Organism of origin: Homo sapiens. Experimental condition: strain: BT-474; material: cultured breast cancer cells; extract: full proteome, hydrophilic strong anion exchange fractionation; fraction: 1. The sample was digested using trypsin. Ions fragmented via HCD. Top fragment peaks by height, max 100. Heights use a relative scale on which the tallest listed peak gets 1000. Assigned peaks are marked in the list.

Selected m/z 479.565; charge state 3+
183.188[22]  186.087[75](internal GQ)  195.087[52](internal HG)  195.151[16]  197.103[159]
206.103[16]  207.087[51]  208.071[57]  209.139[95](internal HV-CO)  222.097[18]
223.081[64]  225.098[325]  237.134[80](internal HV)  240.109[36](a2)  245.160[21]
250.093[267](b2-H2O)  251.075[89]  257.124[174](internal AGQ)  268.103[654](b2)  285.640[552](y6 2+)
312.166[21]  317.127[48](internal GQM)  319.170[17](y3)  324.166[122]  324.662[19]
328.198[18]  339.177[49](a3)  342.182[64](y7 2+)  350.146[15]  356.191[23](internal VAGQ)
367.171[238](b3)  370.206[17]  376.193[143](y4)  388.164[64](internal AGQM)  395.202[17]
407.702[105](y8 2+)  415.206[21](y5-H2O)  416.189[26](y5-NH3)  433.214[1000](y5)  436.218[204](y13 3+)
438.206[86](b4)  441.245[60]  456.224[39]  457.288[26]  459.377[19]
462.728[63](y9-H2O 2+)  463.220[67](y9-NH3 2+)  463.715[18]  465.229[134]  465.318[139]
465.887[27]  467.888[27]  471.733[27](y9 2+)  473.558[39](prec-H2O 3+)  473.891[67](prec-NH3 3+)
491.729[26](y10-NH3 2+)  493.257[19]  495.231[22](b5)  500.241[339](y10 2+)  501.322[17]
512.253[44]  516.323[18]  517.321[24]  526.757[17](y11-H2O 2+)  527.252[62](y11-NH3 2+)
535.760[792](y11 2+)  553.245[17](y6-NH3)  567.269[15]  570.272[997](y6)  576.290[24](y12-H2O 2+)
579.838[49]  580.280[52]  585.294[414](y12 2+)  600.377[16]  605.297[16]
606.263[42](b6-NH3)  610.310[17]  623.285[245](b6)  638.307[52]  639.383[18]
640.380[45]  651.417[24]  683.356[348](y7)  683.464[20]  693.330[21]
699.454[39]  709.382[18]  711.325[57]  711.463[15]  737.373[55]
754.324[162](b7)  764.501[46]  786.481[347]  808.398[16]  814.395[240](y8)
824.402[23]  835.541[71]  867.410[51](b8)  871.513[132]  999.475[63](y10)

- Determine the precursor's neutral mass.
  The neutral mass is 1435.673 Da, from (m/z − 1.00728) × 3.

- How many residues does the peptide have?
  14 amino acid residues.

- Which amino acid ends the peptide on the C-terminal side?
  R, arginine.

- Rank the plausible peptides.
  {"[+43.0058]-SHVAGQMLHGGGSR": 0.99}